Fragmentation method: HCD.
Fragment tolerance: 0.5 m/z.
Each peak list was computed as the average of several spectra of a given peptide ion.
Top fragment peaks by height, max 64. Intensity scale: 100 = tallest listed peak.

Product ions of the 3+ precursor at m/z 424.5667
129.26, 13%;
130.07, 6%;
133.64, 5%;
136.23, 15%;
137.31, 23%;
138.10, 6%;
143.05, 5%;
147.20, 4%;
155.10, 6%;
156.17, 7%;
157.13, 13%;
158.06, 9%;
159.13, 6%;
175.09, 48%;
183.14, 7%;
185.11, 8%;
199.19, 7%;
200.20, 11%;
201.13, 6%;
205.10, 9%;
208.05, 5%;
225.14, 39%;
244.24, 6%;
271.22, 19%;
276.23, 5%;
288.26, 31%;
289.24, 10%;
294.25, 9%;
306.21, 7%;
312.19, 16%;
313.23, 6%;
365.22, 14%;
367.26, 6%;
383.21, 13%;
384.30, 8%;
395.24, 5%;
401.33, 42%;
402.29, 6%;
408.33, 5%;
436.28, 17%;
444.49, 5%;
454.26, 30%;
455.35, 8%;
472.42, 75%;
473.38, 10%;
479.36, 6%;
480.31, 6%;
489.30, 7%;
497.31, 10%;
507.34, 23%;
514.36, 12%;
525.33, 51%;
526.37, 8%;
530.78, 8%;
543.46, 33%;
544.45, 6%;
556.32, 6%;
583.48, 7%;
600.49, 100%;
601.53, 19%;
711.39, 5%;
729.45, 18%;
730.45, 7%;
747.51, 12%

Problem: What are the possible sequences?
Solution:
#1 SHSAAAFGAALLR (confidence 99%)

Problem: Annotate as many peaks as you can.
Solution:
- y1, 175.09
- y2, 288.26
- y3, 401.33
- y4, 472.42
- y5, 543.46
- y6, 600.49
- y7, 747.51
- b2, 225.14
- b3, 312.19
- b4, 383.21
- b5, 454.26
- b6, 525.33
- b8, 729.45
- y2-NH3, 271.22
- b3-H2O, 294.25
- b8-H2O, 711.39
- b4-H2O or b8++, 365.22
- b10++ or b5-H2O, 436.28
- y3 M+1, 402.29
- y4 M+1, 473.38
- y5 M+1, 544.45
- y6 M+1, 601.53

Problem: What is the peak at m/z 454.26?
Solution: m/z 454.26, ion b5, the first 5 residues (SHSAA), charge 1+.

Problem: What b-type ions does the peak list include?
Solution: b2, b3, b4, b5, b6 and b8.

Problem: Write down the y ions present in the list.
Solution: y1, y2, y3, y4, y5, y6 and y7.